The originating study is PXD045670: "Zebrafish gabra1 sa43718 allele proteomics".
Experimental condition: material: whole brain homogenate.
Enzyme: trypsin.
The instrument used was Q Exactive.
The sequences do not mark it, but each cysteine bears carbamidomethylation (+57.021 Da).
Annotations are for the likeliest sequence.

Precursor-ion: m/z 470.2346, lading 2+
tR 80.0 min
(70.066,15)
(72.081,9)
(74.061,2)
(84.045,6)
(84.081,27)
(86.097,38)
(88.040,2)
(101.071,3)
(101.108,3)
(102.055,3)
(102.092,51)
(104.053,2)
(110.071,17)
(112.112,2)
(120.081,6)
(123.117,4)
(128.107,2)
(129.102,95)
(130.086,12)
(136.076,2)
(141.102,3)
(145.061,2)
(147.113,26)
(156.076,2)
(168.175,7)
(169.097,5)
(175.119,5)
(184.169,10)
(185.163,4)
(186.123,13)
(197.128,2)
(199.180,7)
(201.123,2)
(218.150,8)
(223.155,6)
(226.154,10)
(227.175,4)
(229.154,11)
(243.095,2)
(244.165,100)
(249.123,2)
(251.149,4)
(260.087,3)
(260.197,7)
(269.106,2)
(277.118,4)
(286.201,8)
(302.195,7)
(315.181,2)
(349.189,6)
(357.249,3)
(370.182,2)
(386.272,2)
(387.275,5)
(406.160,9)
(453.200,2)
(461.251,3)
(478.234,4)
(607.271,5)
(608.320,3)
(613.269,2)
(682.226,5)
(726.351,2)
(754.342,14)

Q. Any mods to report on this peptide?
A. No.

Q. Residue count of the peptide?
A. The peptide has 8 residues.

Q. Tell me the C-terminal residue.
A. K (lysine).

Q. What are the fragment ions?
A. y1 +K 147.11, y2 +A 218.15, y3 +M 349.19, y4 +E 478.23, y5 +E 607.27, y6 +F 754.34, b2 +GK 186.12, y1-H2O 129.10, y1-NH3 130.09, y2-NH3 201.12, b2-NH3 169.10, b3-H2O 315.18, immonium E-H2O 84.05, immonium K-NH3 84.08, immonium K 101.11, immonium E 102.06, immonium M 104.05, immonium F 120.08

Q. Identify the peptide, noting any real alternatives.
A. GKFEEMAK, firm

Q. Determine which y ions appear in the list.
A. y1, y2, y3, y4, y5 and y6.

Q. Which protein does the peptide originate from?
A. High mobility group protein B2 (hmgb2a, A0A8M1N808), residues 57 to 64.

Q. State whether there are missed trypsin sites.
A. Missed cleavages: 1; C-terminal to K2.